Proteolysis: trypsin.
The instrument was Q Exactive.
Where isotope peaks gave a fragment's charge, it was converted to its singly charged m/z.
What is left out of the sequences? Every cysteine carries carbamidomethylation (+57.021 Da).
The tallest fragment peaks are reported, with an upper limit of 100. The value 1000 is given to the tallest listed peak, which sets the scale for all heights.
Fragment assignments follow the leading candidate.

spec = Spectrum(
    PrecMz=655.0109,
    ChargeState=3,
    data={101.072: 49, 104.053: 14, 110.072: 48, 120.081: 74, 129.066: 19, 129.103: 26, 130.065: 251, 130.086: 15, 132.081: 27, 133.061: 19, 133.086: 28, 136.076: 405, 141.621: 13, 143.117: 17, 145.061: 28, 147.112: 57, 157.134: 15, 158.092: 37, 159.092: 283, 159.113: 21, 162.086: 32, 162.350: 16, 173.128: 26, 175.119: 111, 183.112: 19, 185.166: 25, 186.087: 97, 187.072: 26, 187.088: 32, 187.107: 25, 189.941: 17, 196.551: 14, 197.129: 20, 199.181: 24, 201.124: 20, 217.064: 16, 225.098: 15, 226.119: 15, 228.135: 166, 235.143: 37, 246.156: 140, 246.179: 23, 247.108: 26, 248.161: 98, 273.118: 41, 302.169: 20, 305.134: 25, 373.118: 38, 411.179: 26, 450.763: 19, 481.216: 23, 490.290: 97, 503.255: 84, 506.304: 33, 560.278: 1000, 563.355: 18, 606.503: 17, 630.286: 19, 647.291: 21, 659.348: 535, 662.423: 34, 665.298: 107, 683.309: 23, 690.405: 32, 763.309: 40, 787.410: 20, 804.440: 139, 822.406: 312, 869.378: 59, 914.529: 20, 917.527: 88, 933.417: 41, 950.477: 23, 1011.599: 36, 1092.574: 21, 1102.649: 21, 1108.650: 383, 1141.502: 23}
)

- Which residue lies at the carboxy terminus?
  K, lysine.

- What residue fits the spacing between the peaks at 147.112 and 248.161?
  The residue mass of threonine (T) is 101.048, which matches the gap of 101.049.

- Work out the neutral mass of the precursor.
  1962.011 Da, i.e. (m/z − 1.00728) × 3.

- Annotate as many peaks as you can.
  147.112 (y1 +K), 248.161 (y2 +T), 490.290 (y4 +LE), 690.405 (y6 +TV), 804.440 (y7 +N), 917.527 (y8 +L), 228.135 (b2 +IN), 763.309 (b6), 933.417 (b8 +VA), 129.103 (y1-H2O), 130.086 (y1-NH3), 787.410 (y7-NH3), 450.763 (y8-NH3^2), 373.118 (int. PDC), 136.076 (Imm-Y)

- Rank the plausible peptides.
  INYPDCVALLNTVLETK
Est. probability: 0.99